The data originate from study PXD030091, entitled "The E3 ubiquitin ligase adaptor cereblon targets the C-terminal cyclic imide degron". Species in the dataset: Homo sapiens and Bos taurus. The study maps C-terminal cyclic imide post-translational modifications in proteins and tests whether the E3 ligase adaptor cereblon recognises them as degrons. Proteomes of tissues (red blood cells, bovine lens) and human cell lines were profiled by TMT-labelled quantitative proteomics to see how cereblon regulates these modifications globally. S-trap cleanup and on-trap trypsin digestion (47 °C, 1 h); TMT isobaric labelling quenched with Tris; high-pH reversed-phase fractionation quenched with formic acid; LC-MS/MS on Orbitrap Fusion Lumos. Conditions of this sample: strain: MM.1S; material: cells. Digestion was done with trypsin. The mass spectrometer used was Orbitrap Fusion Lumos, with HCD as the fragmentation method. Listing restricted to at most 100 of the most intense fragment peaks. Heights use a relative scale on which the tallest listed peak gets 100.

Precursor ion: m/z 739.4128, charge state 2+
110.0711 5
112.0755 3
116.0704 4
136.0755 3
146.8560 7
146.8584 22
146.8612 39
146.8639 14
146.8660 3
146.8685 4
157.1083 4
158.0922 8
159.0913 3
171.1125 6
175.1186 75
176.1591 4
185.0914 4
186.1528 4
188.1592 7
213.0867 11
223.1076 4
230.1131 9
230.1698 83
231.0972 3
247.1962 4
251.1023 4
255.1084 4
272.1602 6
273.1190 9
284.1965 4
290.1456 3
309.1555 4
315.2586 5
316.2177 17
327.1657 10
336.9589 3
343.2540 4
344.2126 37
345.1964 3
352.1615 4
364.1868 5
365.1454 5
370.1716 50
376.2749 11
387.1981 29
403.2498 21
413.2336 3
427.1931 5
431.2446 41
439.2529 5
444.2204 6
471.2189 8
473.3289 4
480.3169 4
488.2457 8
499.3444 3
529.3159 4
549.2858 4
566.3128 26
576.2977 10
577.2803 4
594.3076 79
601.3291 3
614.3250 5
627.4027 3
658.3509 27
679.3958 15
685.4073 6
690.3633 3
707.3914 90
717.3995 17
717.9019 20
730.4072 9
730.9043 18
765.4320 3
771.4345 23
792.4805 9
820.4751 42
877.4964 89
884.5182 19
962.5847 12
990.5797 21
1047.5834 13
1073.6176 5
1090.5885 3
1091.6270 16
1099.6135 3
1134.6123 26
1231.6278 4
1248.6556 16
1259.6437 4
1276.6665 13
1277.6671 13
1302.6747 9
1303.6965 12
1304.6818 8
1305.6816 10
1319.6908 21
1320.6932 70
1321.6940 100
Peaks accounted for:
* 175.12 = y1 +R
* 290.15 = y2 +D
* 387.20 = y3 +P
* 488.25 = y4 +T
* 601.33 = y5 +L
* 658.35 = y6 +G
* 771.43 = y7 +L
* 884.52 = y8 +L
* 1047.58 = y9 +Y
* 1134.61 = y10 +S
* 344.21 = b1 +[TMT6plex]-N
* 431.24 = b2 +S
* 594.31 = b3 +Y
* 707.39 = b4 +L
* 820.48 = b5 +L
* 877.50 = b6 +G
* 990.58 = b7 +L
* 1091.63 = b8 +T
* 1303.70 = b10 +PD
* 157.11 = y1-H2O
* 158.09 = y1-NH3
* 273.12 = y2-NH3
* 370.17 = y3-NH3
* 471.22 = y4-NH3
* 413.23 = b2-H2O
* 576.30 = b3-H2O
* 577.28 = b3-NH3
* 690.36 = b4-NH3
* 1073.62 = b8-H2O
* 316.22 = a1
* 403.25 = a2
* 566.31 = a3
* 679.40 = a4
* 792.48 = a5
* 962.58 = a7
* 730.41 = parent-H2O^2
* 730.90 = parent-NH3^2
* 171.11 = int(LG)
* 185.09 = int(PD-CO)
* 213.09 = int(PD)
* 223.11 = int(SY-CO)
* 251.10 = int(SY)
* 272.16 = int(GLT)
* 284.20 = int(LLG)
* 364.19 = int(SYL)
* 136.08 = imm. Y
* 230.17 = cleaved tag
* 1304.68 = b10 iso1
* 1305.68 = b10 iso2
Proposed peptide: [TMT6plex]-NSYLLGLTPDR (0.99)
Precursor error: -2.0 ppm
Bonds covered: 10 of 10
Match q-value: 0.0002
Organism: Bos taurus
Observed mass: 1476.811 Da
Order not shown by the fragments: none